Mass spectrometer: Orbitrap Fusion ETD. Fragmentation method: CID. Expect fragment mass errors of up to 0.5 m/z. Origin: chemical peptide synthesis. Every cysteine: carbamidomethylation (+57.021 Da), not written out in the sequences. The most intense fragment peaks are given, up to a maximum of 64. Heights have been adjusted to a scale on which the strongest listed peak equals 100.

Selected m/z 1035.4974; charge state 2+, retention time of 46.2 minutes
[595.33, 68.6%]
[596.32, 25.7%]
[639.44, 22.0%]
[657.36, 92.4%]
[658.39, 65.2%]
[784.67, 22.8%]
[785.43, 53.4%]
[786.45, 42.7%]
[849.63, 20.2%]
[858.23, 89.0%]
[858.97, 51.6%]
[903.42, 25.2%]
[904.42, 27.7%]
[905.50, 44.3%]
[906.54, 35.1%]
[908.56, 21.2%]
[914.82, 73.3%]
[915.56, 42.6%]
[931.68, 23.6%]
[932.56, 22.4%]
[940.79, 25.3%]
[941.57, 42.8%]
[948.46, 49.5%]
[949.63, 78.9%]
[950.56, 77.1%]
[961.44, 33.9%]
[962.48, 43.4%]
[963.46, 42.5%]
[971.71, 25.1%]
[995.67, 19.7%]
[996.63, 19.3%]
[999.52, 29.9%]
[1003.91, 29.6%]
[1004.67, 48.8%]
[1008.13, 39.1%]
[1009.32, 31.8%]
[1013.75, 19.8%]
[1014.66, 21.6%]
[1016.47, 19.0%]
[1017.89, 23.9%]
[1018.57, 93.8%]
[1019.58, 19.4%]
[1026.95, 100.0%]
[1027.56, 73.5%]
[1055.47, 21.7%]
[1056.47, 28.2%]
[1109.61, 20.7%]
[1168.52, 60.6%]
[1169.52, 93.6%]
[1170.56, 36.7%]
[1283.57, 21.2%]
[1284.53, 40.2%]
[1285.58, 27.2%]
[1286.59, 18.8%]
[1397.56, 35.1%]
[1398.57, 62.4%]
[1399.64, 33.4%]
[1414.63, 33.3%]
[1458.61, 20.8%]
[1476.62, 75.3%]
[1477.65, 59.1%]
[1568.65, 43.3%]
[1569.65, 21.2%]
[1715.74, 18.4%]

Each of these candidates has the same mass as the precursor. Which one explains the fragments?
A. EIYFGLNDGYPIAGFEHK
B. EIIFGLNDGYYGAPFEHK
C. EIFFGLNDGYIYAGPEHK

Candidate B. Match counts for b and y ions: 3 for A, 11 for B and 3 for C.

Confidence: fairly high, 90%
Peak identities: 639.44 y5-H2O; 657.36 y5; 784.67 y14++; 785.43 y7; 858.23 y15++; 914.82 y16++; 948.46 y8; 1026.95 prec-H2O++; 1168.52 y10; 1283.57 y11; 1397.56 y12